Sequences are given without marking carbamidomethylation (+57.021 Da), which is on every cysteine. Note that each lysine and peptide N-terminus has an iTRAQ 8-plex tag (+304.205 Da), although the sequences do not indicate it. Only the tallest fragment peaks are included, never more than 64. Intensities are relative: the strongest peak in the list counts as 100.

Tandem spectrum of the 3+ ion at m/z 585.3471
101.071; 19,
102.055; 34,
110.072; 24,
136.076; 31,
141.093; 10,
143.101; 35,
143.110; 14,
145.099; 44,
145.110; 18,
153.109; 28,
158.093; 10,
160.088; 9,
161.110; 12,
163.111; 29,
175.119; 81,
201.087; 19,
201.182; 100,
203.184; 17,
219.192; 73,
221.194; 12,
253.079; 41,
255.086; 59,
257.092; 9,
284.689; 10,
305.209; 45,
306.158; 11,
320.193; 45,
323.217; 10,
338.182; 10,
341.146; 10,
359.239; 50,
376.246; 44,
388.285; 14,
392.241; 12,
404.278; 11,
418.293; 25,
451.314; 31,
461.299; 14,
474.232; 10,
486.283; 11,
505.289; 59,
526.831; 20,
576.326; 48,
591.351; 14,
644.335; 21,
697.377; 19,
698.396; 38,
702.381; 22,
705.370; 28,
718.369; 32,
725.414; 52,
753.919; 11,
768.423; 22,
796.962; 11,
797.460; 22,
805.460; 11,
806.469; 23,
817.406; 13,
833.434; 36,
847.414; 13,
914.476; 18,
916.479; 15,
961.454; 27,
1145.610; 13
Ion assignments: y1 = 175.119 | y3 = 359.239 | y6 = 702.381 | y7 = 817.406 | b1 = 392.241 | b4^2+ = 526.831 | b5^2+ = 591.351 | b7^2+ = 698.396 | y1-NH3 = 158.093 | b8-NH3^2+ = 725.414 | imm E = 102.055
Possible identities:
1) SLKDEVDALR (0.99)
Modifications: only the fixed ones | Explained intensity: 21% | Cleavages seen: 6 of 9 | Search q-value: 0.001 | Protein: Protein hook (C7M84_023556, A0A423U3P3) | Location: 399-408 | Taxon: Penaeus vannamei | Measured neutral mass: 1753.019 Da

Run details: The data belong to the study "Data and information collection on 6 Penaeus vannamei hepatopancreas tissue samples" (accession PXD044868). Species: Penaeus vannamei. Recorded for this sample: material: hepatopancreas; treatment: white spot syndrome virus infection; time: 12 h post infection. The digestion used trypsin. The mass spectrometer was Q Exactive HF.